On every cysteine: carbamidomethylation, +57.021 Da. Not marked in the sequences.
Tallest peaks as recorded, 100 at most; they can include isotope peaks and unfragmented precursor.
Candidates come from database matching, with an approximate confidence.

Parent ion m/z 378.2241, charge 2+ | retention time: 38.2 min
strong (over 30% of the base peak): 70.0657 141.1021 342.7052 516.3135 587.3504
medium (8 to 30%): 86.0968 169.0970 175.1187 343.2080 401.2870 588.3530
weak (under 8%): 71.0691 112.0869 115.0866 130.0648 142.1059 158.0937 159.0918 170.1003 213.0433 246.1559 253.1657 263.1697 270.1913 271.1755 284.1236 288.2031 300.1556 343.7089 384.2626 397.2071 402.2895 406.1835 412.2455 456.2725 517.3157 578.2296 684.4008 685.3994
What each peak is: 175.1187: y1; 288.2031: y2; 401.2870: y3; 516.3135: y4; 587.3504: y5; 684.4008: y6; 342.7052: y6^2+; 169.0970: b2; 158.0937: y1-17; 270.1913: y2-18; 271.1755: y2-17; 384.2626: y3-17; 141.1021: a2; 284.1236: int. PAD; 300.1556: int. ADL; 397.2071: int. PADL; 70.0657: imm P; 86.0968: imm L/I; 112.0869: imm R-17; 71.0691: imm P 13C; 142.1059: a2 13C; 170.1003: b2 13C; 343.2080: y6^2+ 13C; 343.7089: y6^2+ 13C2; 402.2895: y3 13C; 517.3157: y4 13C; 588.3530: y5 13C; 685.3994: y6 13C
Likeliest peptide: APADLIR (possible, 50%) or APADIIR (possible, 50%)
I/L variants: identical fragment masses.

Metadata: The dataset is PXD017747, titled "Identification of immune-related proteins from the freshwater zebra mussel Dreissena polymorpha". The sample is from Dreissena polymorpha. The peptides result from digestion with trypsin. Note that the instrument was Q Exactive HF.